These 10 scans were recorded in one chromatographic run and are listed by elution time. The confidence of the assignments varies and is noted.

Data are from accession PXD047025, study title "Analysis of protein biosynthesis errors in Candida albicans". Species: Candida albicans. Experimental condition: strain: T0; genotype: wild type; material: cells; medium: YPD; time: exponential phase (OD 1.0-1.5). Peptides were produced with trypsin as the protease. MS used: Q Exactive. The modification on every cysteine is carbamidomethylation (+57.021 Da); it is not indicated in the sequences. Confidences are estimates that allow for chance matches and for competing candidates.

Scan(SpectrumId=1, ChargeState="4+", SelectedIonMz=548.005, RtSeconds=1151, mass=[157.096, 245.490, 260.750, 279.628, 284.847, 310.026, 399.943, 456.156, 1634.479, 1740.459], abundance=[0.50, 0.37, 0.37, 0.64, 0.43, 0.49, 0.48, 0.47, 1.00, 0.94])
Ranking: {"NSCRRNTAGLRQCGNCHK": 0.50}
Precursor neutral mass: 2187.991 Da
Assigned peaks: 279.628 y4++

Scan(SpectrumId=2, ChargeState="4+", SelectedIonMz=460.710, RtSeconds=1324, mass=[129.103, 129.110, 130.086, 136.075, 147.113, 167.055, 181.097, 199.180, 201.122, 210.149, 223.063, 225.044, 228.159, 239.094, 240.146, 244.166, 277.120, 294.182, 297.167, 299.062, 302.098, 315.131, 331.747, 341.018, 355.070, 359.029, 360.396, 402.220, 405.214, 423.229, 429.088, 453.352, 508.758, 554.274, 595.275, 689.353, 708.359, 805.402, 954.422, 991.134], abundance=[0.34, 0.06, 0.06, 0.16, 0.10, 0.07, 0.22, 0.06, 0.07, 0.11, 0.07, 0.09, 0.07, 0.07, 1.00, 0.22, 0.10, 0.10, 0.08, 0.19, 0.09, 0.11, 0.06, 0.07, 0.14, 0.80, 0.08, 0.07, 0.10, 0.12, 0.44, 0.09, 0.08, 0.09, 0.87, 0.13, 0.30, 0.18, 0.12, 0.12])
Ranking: unknown
Precursor neutral mass: 1838.811 Da

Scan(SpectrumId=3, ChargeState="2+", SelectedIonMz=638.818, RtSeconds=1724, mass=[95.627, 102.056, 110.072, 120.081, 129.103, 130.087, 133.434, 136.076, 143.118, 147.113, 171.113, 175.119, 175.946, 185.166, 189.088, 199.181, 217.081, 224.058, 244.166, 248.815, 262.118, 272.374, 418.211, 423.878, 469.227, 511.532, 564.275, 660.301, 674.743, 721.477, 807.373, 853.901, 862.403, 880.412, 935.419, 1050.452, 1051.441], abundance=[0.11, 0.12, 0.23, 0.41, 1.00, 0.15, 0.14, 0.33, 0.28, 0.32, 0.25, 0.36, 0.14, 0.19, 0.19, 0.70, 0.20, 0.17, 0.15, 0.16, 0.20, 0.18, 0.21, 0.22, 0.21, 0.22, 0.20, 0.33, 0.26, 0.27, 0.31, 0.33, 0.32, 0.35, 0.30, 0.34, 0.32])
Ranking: {"IIDQFNQQDR": 0.95}
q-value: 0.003
Source protein: Derlin (CAALFM_C502390CA, A0A1D8PNE9)
Precursor neutral mass: 1275.621 Da
Assigned peaks: 120.081 immonium F, 175.119 y1+, 199.181 a2+, 418.211 y3+, 660.301 y5+, 807.373 y6+, 935.419 y7+, 1050.452 y8+

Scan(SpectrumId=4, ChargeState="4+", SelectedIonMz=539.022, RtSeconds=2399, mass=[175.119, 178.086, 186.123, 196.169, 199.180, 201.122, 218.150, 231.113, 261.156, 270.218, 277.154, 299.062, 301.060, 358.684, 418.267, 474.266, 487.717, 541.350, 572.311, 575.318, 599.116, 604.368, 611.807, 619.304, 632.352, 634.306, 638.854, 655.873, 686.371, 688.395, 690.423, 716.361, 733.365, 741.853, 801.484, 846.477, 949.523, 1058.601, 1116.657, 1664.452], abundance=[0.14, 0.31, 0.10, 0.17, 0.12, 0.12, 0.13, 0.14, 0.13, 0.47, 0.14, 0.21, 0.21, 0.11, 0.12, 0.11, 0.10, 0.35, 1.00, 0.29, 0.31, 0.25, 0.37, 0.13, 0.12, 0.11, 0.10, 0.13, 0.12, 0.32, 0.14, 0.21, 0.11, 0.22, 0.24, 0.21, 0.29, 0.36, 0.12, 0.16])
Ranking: unidentified
Precursor neutral mass: 2152.059 Da

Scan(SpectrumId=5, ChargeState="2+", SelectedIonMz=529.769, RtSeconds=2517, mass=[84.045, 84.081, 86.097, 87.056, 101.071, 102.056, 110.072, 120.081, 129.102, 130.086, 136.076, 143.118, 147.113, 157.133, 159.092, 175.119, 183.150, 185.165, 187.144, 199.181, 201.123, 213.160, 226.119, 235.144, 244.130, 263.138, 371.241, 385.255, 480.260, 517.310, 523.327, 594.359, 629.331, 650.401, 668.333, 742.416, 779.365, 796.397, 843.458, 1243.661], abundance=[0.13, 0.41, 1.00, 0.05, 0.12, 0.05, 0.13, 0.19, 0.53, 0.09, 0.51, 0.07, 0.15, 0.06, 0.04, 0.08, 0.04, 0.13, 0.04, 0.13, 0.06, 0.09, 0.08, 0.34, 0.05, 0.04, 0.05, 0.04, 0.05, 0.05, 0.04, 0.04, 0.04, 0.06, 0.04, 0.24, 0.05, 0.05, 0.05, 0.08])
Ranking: {"YVQSTWFK": 0.70}
Precursor neutral mass: 1057.523 Da
Assigned peaks: 84.045 immonium Q-NH3, 84.081 immonium K-NH3, 101.071 immonium Q, 120.081 immonium F, 129.102 y1-H2O+, 130.086 y1-NH3+, 136.076 immonium Y, 147.113 y1+, 159.092 immonium W, 235.144 a2+, 263.138 b2+, 480.260 y3+, 668.333 y5+, 779.365 y6-NH3+, 796.397 y6+

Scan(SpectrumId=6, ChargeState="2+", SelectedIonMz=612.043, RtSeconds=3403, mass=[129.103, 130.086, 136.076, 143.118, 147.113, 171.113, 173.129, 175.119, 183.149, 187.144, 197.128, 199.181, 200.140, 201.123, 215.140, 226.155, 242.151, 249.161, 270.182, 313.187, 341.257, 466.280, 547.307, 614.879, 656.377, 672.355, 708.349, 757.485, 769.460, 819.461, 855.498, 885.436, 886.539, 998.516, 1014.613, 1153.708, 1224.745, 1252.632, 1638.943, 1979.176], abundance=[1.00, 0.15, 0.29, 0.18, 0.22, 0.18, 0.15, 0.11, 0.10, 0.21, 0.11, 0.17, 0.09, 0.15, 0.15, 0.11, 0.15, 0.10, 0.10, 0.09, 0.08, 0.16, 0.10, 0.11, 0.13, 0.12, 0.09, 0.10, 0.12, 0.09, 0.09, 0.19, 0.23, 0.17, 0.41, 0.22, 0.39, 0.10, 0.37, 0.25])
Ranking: unassigned
Precursor neutral mass: 1222.071 Da

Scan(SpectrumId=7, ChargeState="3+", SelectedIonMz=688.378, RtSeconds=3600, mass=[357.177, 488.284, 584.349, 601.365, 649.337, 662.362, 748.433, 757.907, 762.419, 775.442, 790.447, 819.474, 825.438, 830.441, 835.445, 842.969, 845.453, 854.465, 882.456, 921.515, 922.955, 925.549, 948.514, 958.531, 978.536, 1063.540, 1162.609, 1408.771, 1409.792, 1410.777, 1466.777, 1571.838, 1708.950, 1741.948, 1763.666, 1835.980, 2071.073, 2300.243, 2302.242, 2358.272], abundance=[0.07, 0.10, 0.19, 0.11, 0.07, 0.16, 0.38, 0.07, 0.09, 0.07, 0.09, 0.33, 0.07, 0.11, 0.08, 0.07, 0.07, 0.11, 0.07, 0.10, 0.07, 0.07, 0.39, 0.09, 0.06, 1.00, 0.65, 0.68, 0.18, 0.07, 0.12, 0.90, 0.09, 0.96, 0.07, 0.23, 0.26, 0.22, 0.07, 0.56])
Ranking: {"NLEQGIPEEKDLLGPALAR": 0.50}
Precursor neutral mass: 2062.112 Da
Assigned peaks: 357.177 b3+, 584.349 y6+, 845.453 y16-NH3++, 925.549 y9+, 1408.771 y13+, 1835.980 y17+
Further peaks fit a co-eluting peptide: TNVDEAFIDVVR, 2+, precursor 689.36. Ions: 488.284 y4+, 601.365 y5+, 748.433 y6+, 819.474 y7+, 948.514 y8+, 1063.540 y9+, 1162.609 y10+

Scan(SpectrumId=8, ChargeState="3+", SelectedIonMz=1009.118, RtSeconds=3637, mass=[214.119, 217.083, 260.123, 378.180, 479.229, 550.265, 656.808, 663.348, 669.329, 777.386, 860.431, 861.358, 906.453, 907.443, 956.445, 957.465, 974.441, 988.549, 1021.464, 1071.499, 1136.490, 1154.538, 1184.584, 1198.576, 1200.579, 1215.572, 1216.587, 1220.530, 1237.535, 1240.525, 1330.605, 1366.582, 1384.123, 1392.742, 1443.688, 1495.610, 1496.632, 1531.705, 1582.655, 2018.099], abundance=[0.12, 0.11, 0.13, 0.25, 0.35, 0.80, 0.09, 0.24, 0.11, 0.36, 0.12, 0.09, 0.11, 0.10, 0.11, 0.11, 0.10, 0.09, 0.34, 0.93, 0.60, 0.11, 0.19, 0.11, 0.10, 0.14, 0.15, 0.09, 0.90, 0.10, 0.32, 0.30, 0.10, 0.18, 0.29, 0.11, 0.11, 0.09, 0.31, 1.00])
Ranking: none found
Precursor neutral mass: 3024.332 Da

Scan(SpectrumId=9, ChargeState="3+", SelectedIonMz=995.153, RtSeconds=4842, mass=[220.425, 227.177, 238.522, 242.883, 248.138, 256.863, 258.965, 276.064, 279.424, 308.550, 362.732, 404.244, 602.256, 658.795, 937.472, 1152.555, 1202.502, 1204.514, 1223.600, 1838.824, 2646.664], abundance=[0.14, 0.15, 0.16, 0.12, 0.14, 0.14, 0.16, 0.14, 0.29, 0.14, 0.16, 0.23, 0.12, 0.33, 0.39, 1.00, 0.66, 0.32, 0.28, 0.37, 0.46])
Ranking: none found
Precursor neutral mass: 2982.437 Da

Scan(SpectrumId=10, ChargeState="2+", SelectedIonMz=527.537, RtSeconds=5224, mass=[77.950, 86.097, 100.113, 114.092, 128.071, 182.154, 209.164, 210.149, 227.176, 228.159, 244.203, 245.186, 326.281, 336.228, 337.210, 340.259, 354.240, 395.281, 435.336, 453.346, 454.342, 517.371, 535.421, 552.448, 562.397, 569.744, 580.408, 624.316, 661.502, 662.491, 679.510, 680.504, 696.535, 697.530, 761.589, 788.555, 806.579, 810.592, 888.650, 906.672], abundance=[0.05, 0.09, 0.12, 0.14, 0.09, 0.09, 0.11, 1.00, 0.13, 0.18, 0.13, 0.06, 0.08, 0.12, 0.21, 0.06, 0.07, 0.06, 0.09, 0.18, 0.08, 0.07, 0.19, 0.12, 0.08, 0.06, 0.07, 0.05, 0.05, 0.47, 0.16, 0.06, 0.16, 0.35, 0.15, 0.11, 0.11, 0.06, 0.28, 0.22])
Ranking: none found
Precursor neutral mass: 1053.059 Da